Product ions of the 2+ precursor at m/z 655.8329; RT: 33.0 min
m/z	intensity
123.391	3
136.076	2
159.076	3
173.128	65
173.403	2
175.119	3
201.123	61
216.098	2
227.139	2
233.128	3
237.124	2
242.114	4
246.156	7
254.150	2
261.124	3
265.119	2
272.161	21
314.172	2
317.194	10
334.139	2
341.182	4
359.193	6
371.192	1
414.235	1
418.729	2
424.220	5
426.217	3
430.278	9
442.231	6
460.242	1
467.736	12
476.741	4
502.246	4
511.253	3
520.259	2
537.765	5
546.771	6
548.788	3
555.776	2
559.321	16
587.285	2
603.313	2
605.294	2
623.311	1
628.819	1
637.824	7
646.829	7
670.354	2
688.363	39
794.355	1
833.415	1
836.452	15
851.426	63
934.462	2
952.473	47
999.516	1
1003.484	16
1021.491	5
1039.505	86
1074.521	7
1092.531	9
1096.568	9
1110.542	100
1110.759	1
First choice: SLASTYQ[Deamidated]ELAAR
Estimated confidence: very strong, 99%
Modifications: deamidation on Q7
Chemical formula: C56H91N15O21
Bonds covered: 10 of 11
Species: Ferrimicrobium acidiphilum
Observed mass: 1309.651 Da
Peak annotations: {"1110.542": "y10", "1039.505": "y9", "173.128": "a2", "851.426": "y7", "201.123": "b2", "952.473": "y8", "688.363": "y6", "272.161": "b3", "559.321": "y5", "467.736": "y8-18^2", "317.194": "y3", "430.278": "y4", "1092.531": "y10-18", "246.156": "y2", "646.829": "parent-18^2", "359.193": "b4", "442.231": "b5-18", "546.771": "y10-18^2", "1021.491": "y9-18", "341.182": "b4-18", "476.741": "y8^2", "175.119": "y1", "159.076": "int. AS", "511.253": "y9-18^2", "426.217": "y7^2", "603.313": "y11-18^2", "605.294": "b6-18", "520.259": "y9^2", "254.150": "b3-18", "555.776": "y10^2", "934.462": "y8-18", "265.119": "int. TY", "314.172": "int. ELA", "136.076": "imm(Y)", "237.124": "int. TY-28", "670.354": "y6-18", "460.242": "b5", "833.415": "y7-18"}

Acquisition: This one is from Ferrimicrobium acidiphilum DSM 19497. The digesting enzyme was trypsin. The measurements used Orbitrap Fusion as the mass spectrometer and HCD for fragmentation.